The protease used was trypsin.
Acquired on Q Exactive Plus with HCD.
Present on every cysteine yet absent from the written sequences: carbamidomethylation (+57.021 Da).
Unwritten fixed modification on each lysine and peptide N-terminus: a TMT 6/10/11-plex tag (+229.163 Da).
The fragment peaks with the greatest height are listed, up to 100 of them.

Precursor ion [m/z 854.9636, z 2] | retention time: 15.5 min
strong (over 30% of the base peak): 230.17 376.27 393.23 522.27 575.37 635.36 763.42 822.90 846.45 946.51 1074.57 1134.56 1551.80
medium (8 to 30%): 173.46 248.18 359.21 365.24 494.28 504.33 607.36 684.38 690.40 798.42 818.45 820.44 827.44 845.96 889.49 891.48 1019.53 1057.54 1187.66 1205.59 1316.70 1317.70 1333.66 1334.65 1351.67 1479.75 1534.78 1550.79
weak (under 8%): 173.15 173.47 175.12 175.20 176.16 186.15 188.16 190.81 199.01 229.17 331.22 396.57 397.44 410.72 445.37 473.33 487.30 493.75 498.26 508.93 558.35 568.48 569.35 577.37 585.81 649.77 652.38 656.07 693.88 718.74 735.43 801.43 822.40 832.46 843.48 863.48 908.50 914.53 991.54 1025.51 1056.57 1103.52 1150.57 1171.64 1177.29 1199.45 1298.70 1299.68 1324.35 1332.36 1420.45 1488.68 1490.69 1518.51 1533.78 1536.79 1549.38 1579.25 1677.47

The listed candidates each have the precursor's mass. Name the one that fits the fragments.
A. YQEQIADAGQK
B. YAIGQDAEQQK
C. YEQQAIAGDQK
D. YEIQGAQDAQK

D = YEIQGAQDAQK.

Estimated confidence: confident
Peaks accounted for: 230.17 -> cleaved tag, 365.24 -> a1, 376.27 -> y1, 393.23 -> b1, 487.30 -> y2-NH3, 494.28 -> a2, 504.33 -> y2, 522.27 -> b2, 558.35 -> y3-NH3, 575.37 -> y3, 585.81 -> y9-NH3++, 607.36 -> a3, 635.36 -> b3, 690.40 -> y4, 735.43 -> a4, 763.42 -> b4, 801.43 -> y5-NH3, 818.45 -> y5, 820.44 -> b5, 845.96 -> precursor-H2O++, 846.45 -> precursor-NH3++, 863.48 -> a6, 889.49 -> y6, 891.48 -> b6, 946.51 -> y7, 991.54 -> a7, 1019.53 -> b7, 1056.57 -> y8-H2O, 1057.54 -> y8-NH3, 1074.57 -> y8, 1134.56 -> b8, 1187.66 -> y9, 1205.59 -> b9, 1299.68 -> y10-NH3, 1316.70 -> y10, 1317.70 -> y10 isotope, 1333.66 -> b10